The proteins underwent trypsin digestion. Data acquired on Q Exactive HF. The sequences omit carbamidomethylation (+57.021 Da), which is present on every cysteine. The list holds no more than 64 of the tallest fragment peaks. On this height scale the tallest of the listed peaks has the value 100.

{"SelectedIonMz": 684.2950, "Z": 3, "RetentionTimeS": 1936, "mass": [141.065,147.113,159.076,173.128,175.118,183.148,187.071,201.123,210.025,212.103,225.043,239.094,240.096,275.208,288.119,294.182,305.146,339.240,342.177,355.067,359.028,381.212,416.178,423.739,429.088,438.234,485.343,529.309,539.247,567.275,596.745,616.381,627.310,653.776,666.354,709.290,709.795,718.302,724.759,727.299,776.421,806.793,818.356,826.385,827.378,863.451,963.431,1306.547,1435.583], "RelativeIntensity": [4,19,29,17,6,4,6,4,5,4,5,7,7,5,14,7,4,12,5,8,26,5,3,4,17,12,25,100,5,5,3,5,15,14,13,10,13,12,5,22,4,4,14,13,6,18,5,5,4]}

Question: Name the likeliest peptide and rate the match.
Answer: TGEQTVENDNHVCEGSFK
Estimated confidence: 99%

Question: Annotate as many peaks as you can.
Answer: 159.076 = b2; 727.299 = y6; 147.113 = y1; 288.119 = b3; 818.356 = y14²⁺; 653.776 = y11²⁺; 826.385 = y7; 718.302 = y12²⁺; 438.234 = y4; 709.290 = y6-H2O; 294.182 = y2; 381.212 = y3; 963.431 = y8; 1306.547 = y11; 567.275 = y5; 539.247 = y9²⁺; 141.065 = b2-H2O; 1435.583 = y12; 416.178 = b4

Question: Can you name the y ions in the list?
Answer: y1, y2, y3, y4, y5, y6, y7, y8, y9, y11, y12 and y14.